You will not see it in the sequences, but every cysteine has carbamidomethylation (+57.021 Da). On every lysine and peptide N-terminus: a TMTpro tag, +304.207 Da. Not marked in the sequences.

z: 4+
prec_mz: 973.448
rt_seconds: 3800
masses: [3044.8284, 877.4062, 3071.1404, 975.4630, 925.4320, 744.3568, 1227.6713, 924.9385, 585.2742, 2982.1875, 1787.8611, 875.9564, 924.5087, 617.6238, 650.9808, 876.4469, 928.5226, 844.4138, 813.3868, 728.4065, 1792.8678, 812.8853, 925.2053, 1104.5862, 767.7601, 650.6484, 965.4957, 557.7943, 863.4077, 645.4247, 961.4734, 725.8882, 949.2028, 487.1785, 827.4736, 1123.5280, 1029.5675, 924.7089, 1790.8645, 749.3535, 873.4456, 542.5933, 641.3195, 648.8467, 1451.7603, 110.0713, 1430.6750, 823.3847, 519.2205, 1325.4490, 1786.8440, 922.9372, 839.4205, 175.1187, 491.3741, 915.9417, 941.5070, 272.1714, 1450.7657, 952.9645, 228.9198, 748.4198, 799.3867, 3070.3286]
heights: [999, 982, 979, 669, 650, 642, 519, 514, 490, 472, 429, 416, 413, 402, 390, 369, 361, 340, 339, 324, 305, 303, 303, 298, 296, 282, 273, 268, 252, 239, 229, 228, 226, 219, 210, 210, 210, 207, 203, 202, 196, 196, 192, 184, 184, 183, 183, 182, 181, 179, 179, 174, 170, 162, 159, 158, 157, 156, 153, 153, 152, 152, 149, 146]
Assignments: H immonium at 110.0713 | y1 at 175.1187 | y2 at 272.1714 | b7(2+) at 557.7943 | b14(3+) at 585.2742 | b15(3+) at 617.6238 | y14-H3PO4(2+) at 648.8467 | b16(3+) at 650.6484 | b16(3+) iso1 at 650.9808 | y16-H3PO4(2+) at 725.8882 | y8 at 728.4065 | b12(2+) at 744.3568 | b13(2+) at 812.8853 | b13(2+) iso1 at 813.3868 | y9 at 827.4736 | b14(2+) at 877.4062 | y10 at 928.5226 | b16(2+) at 975.4630 | y11 at 1029.5675 | y13 at 1227.6713 | y16-H3PO4 at 1450.7657 | y16-H3PO4 iso1 at 1451.7603
Matches:
1. SRPPEQDGSGGDHEPVPS(ph)EPGS(ph)PTTTVAATAAAPR	90%
Elemental formula: C150[13C]7H251N45[15N]2O64P2
Theoretical neutral mass: 3889.7482 Da
Matched intensity: 39%
Bond coverage: 13 of 34
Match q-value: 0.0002
Taxon: Mus musculus
Observed mass: 3889.763 Da

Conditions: Organism: Mus musculus. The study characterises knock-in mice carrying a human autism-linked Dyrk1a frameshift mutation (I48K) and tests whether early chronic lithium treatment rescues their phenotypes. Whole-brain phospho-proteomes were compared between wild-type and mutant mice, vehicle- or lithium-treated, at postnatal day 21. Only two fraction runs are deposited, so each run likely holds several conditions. The proteins underwent trypsin digestion. Spectra were recorded on Orbitrap Fusion using HCD fragmentation.